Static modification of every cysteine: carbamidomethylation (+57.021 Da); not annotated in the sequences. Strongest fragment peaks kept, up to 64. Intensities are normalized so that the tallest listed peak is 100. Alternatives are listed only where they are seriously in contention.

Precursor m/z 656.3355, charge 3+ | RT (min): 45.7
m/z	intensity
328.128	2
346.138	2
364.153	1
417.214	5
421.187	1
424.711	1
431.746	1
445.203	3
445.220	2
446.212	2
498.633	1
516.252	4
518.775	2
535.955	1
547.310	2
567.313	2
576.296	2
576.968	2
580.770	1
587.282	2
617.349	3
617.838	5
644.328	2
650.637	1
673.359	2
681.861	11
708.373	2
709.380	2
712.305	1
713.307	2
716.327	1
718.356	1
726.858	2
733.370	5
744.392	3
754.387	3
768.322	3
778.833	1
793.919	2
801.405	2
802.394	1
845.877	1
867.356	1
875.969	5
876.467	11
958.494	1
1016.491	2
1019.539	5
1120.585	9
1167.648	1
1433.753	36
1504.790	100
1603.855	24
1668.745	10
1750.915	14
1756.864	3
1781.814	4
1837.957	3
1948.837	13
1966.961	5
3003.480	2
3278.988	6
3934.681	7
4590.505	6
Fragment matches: 346.138 b3-H2O | 364.153 b3 | 516.252 b5-H2O | 547.310 y5 | 587.282 b6-H2O | 644.328 y6-H2O | 681.861 y13^2 | 708.373 y14-H2O^2 | 716.327 b7-H2O | 744.392 y15-NH3^2 | 793.919 y16-NH3^2 | 875.969 y17^2 | 1019.539 y10 | 1120.585 y11 | 1433.753 y14 | 1504.790 y15 | 1603.855 y16 | 1750.915 y17 | 1837.957 y18
Proposed peptides: {"ESFVAAEITATKGDEVTAK": 0.99}
Modified residues: none
Formula: C85H139N21O32
Calculated mass: 1965.9895 Da
Mass error: -2.5 ppm
Cleavages seen: 9 of 18
Observed mass: 1965.985 Da
Order taken from the database: E7-I8, A10-D14, E15-K19

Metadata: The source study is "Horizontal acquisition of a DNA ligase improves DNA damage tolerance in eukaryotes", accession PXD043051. Source organism: Adineta vaga. Proteolysis was carried out with trypsin. The mass spectrometer used for acquisition was timsTOF Pro.